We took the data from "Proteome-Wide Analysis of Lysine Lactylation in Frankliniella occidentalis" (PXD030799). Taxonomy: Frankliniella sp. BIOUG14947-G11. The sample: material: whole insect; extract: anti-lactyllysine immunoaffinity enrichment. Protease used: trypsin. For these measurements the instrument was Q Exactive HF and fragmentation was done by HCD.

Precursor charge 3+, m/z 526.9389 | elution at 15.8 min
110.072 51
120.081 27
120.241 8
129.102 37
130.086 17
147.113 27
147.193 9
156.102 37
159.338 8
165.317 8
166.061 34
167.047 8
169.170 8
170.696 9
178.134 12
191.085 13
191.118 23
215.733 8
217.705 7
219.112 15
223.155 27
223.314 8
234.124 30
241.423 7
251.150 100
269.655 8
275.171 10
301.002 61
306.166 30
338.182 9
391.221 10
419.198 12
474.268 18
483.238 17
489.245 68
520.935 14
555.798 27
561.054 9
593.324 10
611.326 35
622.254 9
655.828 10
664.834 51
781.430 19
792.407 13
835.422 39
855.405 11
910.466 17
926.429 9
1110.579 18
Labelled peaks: 251.150 -> b2, 489.245 -> y12^3, 664.834 -> y11^2, 110.072 -> immonium H, 129.102 -> y1-H2O, 611.326 -> y5, 306.166 -> y5^2, 555.798 -> y9^2, 223.155 -> a2, 147.113 -> y1, 781.430 -> y7, 474.268 -> y4, 130.086 -> y1-NH3, 910.466 -> y8, 520.935 -> parent-H2O^3, 419.198 -> b7-H2O^2, 855.405 -> b7, 655.828 -> y11-H2O^2, 275.171 -> y2, 391.221 -> y7^2, 338.182 -> b3
Ranked matches:
  LHSMK(lac)EGIHAQQK	strong
Formula: C67H111N21O21S | Theoretical neutral mass: 1577.7984 Da | Error: -2.2 ppm | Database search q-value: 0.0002 | Source protein: Alpha-S1-casein (CSN1S1, P02662) | Residues: 135-147 | Observed mass: 1577.795 Da | Residues whose order the peaks leave open: A10-Q11